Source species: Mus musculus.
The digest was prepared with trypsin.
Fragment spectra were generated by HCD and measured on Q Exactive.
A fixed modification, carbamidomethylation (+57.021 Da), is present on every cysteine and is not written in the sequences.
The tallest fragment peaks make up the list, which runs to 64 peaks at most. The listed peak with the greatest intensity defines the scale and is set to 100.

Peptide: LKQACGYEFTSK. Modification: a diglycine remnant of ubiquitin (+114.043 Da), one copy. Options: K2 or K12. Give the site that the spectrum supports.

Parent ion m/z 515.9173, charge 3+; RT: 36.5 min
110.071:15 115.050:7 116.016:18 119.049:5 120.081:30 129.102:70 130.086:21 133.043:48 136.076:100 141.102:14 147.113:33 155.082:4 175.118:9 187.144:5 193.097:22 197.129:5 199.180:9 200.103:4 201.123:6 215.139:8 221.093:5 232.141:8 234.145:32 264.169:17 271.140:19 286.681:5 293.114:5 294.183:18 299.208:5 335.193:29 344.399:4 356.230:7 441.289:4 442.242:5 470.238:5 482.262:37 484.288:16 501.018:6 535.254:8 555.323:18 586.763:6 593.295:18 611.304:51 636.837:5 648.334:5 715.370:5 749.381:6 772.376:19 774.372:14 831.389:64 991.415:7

The site that agrees with y4 at 482.262, y5 at 611.304 and y7 at 831.389 is K2 and not K12. LK(+114.04)QACGYEFTSK, with K2 as the site.

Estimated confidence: 99%
Labelled peaks: 120.081 is F immonium, 129.102 is y1-H2O, 130.086 is y1-NH3, 133.043 is C(cam) immonium, 136.076 is Y immonium, 147.113 is y1, 193.097 is internal GY-CO, 200.103 is internal QA, 221.093 is internal GY, 234.145 is y2, 293.114 is internal YE, 335.193 is y3, 356.230 is b2, 442.242 is internal K(+114.04)QA, 482.262 is y4, 484.288 is b3, 555.323 is b4, 586.763 is y10-H2O++, 593.295 is y5-H2O, 611.304 is y5, 772.376 is b6, 774.372 is y6, 831.389 is y7, 991.415 is y8